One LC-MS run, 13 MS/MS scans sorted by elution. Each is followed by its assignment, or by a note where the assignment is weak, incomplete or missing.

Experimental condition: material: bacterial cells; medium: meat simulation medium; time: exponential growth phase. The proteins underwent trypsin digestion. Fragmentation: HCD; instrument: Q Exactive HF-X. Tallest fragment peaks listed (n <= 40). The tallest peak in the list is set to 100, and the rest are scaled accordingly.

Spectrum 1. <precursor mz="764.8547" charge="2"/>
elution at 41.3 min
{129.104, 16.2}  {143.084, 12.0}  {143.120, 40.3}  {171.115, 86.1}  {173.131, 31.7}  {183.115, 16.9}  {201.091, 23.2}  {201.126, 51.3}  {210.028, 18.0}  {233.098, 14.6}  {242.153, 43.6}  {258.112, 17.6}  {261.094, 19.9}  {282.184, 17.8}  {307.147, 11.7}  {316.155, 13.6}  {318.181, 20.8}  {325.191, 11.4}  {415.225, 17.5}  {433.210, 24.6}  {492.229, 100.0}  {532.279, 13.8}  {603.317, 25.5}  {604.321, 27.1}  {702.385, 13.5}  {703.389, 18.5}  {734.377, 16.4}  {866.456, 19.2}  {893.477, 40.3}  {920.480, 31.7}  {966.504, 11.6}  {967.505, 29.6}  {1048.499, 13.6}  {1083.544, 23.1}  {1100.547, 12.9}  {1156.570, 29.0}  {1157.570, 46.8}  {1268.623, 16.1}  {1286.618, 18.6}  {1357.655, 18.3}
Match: MEGQYSVESIETR 70%; alternatively something else 30%
Annotated peaks: [(734.377, "y6"), (920.480, "y8"), (1083.544, "y9"), (1268.623, "y11"), (261.094, "b2"), (233.098, "a2")]

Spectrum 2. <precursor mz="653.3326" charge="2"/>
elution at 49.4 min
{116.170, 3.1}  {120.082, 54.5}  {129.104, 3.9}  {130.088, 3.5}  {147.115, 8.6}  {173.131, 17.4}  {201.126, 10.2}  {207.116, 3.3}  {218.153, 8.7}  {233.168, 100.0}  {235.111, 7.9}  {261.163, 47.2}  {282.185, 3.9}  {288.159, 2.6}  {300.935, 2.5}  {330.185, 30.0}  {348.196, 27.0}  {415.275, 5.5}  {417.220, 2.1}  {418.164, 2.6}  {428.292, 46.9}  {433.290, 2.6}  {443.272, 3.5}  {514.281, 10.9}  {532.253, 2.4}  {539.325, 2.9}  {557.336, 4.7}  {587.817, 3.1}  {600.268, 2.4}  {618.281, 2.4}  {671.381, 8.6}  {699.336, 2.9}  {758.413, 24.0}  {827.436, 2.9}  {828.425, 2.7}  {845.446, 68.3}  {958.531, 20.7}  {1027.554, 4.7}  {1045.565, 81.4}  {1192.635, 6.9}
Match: AGVEMAAWDAVGK via the M+1 peak 25%; alternatively something else 75%
Annotated peaks: [(147.115, "y1"), (129.104, "y1-H2O"), (130.088, "y1-NH3")]

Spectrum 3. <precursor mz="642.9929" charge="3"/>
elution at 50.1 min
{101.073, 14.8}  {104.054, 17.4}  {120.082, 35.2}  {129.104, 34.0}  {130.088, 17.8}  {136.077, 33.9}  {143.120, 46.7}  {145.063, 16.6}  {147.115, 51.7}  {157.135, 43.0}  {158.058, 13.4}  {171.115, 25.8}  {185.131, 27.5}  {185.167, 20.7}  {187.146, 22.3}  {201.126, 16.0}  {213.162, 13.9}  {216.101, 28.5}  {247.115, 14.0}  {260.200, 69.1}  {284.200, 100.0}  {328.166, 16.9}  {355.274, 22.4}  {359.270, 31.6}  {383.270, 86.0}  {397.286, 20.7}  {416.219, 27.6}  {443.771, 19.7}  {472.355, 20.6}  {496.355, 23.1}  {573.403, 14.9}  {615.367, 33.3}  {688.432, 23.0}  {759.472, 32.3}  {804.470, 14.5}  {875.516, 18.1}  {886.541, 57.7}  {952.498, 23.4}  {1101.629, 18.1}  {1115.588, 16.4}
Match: SGSQANAAAYMAFLKPGDK 50%; alternatively something else 50%
Annotated peaks: [(147.115, "y1"), (416.219, "y4"), (804.470, "y7"), (145.063, "b2"), (129.104, "y1-H2O"), (130.088, "y1-NH3"), (104.054, "imm M"), (120.082, "imm F"), (136.077, "imm Y")]

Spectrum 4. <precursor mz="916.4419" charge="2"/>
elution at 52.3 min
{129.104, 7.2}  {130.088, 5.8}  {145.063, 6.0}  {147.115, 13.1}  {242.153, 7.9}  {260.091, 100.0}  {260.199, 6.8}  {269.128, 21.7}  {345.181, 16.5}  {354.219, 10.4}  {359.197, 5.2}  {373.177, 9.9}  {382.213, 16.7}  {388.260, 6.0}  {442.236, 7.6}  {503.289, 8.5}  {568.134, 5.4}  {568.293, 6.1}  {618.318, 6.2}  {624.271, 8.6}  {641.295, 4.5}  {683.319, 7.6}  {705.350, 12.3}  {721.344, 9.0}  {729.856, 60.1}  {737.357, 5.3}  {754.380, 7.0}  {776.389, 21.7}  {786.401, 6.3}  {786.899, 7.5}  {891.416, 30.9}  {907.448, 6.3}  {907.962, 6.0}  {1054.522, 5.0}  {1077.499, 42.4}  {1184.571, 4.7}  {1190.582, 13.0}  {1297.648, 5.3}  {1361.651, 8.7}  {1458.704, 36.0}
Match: SGDLPGNLWDASDDQIK via the M+1 peak 99%
Elemental formula: C78H119N21O30
Bond coverage: 14 of 16
Annotated peaks: [(147.115, "y1"), (260.199, "y2"), (388.260, "y3"), (503.289, "y4"), (618.318, "y5"), (705.350, "y6"), (776.389, "y7"), (891.416, "y8"), (1077.499, "y9"), (1190.582, "y10"), (1361.651, "y12"), (1458.704, "y13"), (729.856, "y13^2"), (786.401, "y14^2"), (145.063, "b2"), (260.091, "b3"), (373.177, "b4"), (641.295, "b7"), (754.380, "b8"), (129.104, "y1-H2O"), (130.088, "y1-NH3"), (721.344, "y13-NH3^2"), (624.271, "b7-NH3"), (737.357, "b8-NH3"), (345.181, "a4"), (242.153, "QI internal"), (269.128, "PGN internal"), (382.213, "LPGN internal"), (568.293, "PGNLW internal"), (683.319, "PGNLWD internal"), (786.899, "y14^2 isotope")]

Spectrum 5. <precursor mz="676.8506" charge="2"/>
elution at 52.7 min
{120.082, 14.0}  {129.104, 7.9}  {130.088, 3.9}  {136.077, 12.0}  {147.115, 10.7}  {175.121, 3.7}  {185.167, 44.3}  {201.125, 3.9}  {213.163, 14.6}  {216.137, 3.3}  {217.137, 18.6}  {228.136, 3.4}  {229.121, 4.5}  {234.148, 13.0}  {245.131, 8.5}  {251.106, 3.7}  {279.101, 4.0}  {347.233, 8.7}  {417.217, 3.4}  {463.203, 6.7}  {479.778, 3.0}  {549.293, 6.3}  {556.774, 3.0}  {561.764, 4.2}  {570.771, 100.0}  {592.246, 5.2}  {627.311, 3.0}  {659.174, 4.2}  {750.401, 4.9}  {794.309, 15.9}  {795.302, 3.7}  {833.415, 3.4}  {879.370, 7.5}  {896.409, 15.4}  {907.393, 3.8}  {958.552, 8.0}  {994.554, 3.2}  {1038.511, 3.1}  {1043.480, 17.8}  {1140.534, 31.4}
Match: VLPFW(diox)ESDISK 90%
Elemental formula: C63H93N13O20
Error: +15.3 ppm
Bond coverage: 8 of 10
Annotated peaks: [(147.115, "y1"), (234.148, "y2"), (347.233, "y3"), (549.293, "y5"), (896.409, "y7"), (1043.480, "y8"), (1140.534, "y9"), (570.771, "y9^2"), (627.311, "y10^2"), (213.163, "b2"), (129.104, "y1-H2O"), (130.088, "y1-NH3"), (216.137, "y2-H2O"), (561.764, "y9-H2O^2"), (185.167, "a2"), (201.125, "IS internal"), (217.137, "PF-CO internal"), (229.121, "DI internal"), (245.131, "PF internal"), (463.203, "PFW(diox) internal"), (592.246, "PFW(diox)E internal"), (794.309, "PFW(diox)ESD internal"), (120.082, "imm F")]

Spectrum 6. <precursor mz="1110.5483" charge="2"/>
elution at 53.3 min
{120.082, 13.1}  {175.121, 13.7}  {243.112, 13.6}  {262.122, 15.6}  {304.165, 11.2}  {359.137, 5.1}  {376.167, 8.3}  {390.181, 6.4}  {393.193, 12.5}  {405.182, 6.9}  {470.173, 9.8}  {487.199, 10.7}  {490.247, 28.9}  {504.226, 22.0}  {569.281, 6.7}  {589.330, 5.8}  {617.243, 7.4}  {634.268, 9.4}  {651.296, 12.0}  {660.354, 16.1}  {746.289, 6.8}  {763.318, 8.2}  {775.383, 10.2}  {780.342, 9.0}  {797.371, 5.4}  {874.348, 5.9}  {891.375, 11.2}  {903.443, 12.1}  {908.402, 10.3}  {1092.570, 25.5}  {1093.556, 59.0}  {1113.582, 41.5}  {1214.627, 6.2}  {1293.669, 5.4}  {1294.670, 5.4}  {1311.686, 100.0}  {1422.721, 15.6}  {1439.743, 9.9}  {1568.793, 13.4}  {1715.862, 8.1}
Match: FNNQFEQPTPIQDAVWER via the M+1 peak 99%
Elemental formula: C100H143N27O31
Bond coverage: 14 of 17
Annotated peaks: [(175.121, "y1"), (304.165, "y2"), (490.247, "y3"), (660.354, "y5"), (775.383, "y6"), (903.443, "y7"), (1113.582, "y9"), (1214.627, "y10"), (1311.686, "y11"), (1439.743, "y12"), (1568.793, "y13"), (1715.862, "y14"), (262.122, "b2"), (376.167, "b3"), (504.226, "b4"), (651.296, "b5"), (780.342, "b6"), (908.402, "b7"), (1293.669, "y11-H2O"), (1294.670, "y11-NH3"), (1422.721, "y12-NH3"), (359.137, "b3-NH3"), (487.199, "b4-NH3"), (634.268, "b5-NH3"), (763.318, "b6-NH3"), (891.375, "b7-NH3"), (243.112, "NQ internal"), (390.181, "NQF internal"), (405.182, "QFE internal"), (120.082, "imm F")]

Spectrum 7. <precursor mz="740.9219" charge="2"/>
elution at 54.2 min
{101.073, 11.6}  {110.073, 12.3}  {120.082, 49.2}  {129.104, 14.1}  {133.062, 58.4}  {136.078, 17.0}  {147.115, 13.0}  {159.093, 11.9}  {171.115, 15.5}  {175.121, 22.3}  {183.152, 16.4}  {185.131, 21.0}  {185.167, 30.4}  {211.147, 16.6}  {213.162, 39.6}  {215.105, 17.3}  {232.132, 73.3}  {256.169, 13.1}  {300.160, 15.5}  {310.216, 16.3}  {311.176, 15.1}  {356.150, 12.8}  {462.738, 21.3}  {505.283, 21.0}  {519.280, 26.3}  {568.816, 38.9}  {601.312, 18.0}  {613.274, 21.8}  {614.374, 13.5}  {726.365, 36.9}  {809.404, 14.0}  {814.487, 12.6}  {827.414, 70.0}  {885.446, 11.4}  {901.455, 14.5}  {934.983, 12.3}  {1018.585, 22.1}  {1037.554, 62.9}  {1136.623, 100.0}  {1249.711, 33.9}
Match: AFEQHLTPIVIVN 99%
Elemental formula: C69H109N17O19
Error: +14.0 ppm
Bond coverage: 8 of 12
Peptide ends: one end was not made by the enzyme
Annotated peaks: [(133.062, "y1"), (232.132, "y2"), (613.274, "b5"), (726.365, "b6"), (827.414, "b7"), (462.738, "b8^2"), (1037.554, "b9"), (519.280, "b9^2"), (1136.623, "b10"), (568.816, "b10^2"), (1249.711, "b11"), (215.105, "y2-NH3"), (809.404, "b7-H2O"), (183.152, "PI-CO internal"), (185.167, "IV-CO internal"), (211.147, "PI internal"), (213.162, "IV internal"), (310.216, "PIV internal"), (101.073, "imm Q"), (110.073, "imm H"), (120.082, "imm F")]

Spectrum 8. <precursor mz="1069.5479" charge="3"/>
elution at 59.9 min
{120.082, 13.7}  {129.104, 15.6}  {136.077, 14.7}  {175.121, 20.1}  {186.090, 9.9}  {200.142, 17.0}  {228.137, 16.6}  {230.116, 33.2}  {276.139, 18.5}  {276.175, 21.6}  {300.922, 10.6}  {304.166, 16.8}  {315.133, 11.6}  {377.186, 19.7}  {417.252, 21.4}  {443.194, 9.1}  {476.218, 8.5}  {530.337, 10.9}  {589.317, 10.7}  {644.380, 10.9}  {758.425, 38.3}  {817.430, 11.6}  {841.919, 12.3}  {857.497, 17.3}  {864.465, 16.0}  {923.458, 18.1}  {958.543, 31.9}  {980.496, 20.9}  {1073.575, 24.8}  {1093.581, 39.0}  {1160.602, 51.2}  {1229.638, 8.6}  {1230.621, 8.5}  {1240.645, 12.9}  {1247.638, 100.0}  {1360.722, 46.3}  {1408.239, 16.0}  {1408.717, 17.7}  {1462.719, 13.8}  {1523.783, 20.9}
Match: TQFKPSQYIFQEGQYLSSDTVNNLLER via the M+1 peak 99%
Elemental formula: C143H217N37O47
Bond coverage: 19 of 26
Annotated peaks: [(175.121, "y1"), (304.166, "y2"), (417.252, "y3"), (530.337, "y4"), (644.380, "y5"), (758.425, "y6"), (857.497, "y7"), (958.543, "y8"), (1073.575, "y9"), (1160.602, "y10"), (1247.638, "y11"), (1360.722, "y12"), (1523.783, "y13"), (230.116, "b2"), (377.186, "b3"), (817.430, "b7"), (980.496, "b8"), (1093.581, "b9"), (1240.645, "b10"), (841.919, "b14^2"), (923.458, "b15^2"), (1229.638, "y11-H2O"), (1230.621, "y11-NH3"), (186.090, "GQ internal"), (200.142, "NL-CO internal"), (228.137, "NL internal"), (276.139, "QF internal"), (276.175, "FK internal"), (315.133, "QEG internal"), (443.194, "QEGQ internal"), (476.218, "PSQY internal"), (120.082, "imm F"), (136.077, "imm Y")]

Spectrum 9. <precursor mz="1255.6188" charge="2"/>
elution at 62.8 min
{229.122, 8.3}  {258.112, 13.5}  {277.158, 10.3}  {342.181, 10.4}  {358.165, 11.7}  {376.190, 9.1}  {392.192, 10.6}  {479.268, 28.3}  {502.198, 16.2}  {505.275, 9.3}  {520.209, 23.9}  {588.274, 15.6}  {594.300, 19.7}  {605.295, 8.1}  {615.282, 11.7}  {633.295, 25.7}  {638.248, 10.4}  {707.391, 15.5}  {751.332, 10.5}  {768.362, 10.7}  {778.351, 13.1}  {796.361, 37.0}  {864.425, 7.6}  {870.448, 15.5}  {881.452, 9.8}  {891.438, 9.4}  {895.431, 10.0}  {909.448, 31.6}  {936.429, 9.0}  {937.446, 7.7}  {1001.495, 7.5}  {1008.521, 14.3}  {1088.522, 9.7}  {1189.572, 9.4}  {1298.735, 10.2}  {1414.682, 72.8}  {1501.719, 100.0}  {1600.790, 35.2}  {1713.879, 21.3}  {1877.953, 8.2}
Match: AGEFDLYLVSPQTSMYLDGFQK via the M+1 peak 99%
Elemental formula: C115H169N25O36S
Bond coverage: 13 of 21
Annotated peaks: [(479.268, "y4"), (594.300, "y5"), (870.448, "y7"), (1001.495, "y8"), (1088.522, "y9"), (1189.572, "y10"), (1414.682, "y12"), (1501.719, "y13"), (1600.790, "y14"), (1713.879, "y15"), (258.112, "b3"), (520.209, "b5"), (633.295, "b6"), (796.361, "b7"), (909.448, "b8"), (1008.521, "b9"), (502.198, "b5-H2O"), (615.282, "b6-H2O"), (778.351, "b7-H2O"), (891.438, "b8-H2O"), (768.362, "a7"), (881.452, "a8"), (229.122, "DL internal"), (277.158, "LY internal"), (376.190, "FDL internal"), (505.275, "DLYL internal")]

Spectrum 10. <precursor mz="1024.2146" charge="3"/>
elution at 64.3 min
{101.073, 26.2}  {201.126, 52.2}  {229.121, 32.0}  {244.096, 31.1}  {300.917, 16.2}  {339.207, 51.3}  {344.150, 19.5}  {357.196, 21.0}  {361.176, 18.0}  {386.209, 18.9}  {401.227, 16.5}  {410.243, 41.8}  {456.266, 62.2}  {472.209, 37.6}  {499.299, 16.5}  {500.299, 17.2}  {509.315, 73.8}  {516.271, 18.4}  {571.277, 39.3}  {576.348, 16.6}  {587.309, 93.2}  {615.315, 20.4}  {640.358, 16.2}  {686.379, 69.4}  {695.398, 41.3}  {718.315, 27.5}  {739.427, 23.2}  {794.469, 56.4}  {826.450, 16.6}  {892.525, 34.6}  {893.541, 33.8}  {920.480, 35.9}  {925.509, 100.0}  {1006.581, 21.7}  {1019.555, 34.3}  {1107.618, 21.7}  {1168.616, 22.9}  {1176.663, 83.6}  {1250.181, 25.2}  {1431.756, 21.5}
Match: DLDQVM(ox)PQLIQELVNANLVSAADAETKK via the M+1 peak 90%
Elemental formula: C131H221N35O47S
Bond coverage: 9 of 27
Annotated peaks: [(576.348, "y5"), (920.480, "y9"), (1019.555, "y10"), (1431.756, "y14"), (1176.663, "y22^2"), (1250.181, "y23^2"), (229.121, "b2"), (344.150, "b3"), (472.209, "b4"), (571.277, "b5"), (718.315, "b6"), (201.126, "a2"), (339.207, "PQL internal"), (101.073, "imm Q")]

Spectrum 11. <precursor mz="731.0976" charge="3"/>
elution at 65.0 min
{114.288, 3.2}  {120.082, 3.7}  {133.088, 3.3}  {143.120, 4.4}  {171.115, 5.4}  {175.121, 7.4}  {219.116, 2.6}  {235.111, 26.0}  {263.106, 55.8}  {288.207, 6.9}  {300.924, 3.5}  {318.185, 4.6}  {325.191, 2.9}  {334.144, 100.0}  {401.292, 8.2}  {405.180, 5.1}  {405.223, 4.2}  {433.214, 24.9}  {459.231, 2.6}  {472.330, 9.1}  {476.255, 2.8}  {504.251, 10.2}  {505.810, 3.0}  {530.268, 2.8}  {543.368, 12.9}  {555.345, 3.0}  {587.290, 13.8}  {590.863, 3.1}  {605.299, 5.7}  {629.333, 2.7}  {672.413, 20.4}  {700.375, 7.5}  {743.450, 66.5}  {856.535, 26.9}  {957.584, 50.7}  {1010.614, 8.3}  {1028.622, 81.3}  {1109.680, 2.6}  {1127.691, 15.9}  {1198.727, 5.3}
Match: no peptide assigned

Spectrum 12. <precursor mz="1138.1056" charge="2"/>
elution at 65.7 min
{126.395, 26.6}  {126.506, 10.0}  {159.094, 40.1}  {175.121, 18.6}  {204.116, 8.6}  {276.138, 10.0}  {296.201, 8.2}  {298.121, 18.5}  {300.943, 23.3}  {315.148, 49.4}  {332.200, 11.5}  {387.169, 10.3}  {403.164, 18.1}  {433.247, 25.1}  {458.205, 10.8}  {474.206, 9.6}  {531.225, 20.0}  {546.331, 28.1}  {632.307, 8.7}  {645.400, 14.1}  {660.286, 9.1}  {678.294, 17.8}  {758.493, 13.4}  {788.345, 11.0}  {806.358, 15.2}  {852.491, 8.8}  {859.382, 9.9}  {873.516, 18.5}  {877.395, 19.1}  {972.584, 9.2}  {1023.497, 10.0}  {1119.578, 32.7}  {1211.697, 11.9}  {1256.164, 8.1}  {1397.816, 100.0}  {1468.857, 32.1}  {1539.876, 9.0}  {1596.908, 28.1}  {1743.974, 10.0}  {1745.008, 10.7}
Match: SEWQFGAAPSQLVDLVITGQK via the M+1 peak 99%
Elemental formula: C103H160N26O32
Bond coverage: 13 of 20
Annotated peaks: [(332.200, "y3"), (433.247, "y4"), (546.331, "y5"), (645.400, "y6"), (758.493, "y7"), (873.516, "y8"), (972.584, "y9"), (1397.816, "y13"), (1468.857, "y14"), (1539.876, "y15"), (1596.908, "y16"), (1743.974, "y17"), (403.164, "b3"), (531.225, "b4"), (678.294, "b5"), (806.358, "b7"), (877.395, "b8"), (660.286, "b5-H2O"), (788.345, "b7-H2O"), (859.382, "b8-H2O"), (276.138, "QF internal"), (315.148, "WQ internal"), (159.094, "imm W")]

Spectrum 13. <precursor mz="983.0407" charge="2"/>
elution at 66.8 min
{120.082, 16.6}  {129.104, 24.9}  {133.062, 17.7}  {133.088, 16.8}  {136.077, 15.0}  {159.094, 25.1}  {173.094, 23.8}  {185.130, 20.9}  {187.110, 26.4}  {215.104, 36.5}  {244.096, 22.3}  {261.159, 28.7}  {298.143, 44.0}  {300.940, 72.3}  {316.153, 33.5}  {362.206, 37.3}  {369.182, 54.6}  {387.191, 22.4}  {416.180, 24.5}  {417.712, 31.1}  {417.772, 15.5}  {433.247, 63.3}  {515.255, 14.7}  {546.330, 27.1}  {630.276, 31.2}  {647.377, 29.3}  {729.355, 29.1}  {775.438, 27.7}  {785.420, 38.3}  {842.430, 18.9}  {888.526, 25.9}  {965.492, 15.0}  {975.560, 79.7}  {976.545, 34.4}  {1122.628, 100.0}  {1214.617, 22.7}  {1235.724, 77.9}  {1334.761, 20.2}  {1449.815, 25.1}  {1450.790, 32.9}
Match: DVTAQDVLFSLQTLATNK via the M+1 peak 99%
Elemental formula: C86H142N22O30
Bond coverage: 15 of 17
Annotated peaks: [(261.159, "y2"), (362.206, "y3"), (433.247, "y4"), (546.330, "y5"), (647.377, "y6"), (775.438, "y7"), (888.526, "y8"), (975.560, "y9"), (1122.628, "y10"), (1235.724, "y11"), (1334.761, "y12"), (1449.815, "y13"), (215.104, "b2"), (316.153, "b3"), (387.191, "b4"), (515.255, "b5"), (630.276, "b6"), (729.355, "b7"), (842.430, "b8"), (129.104, "y1-H2O"), (298.143, "b3-H2O"), (369.182, "b4-H2O"), (187.110, "a2"), (173.094, "TA internal"), (185.130, "LA internal"), (244.096, "QD internal"), (416.180, "TAQD internal"), (120.082, "imm F")]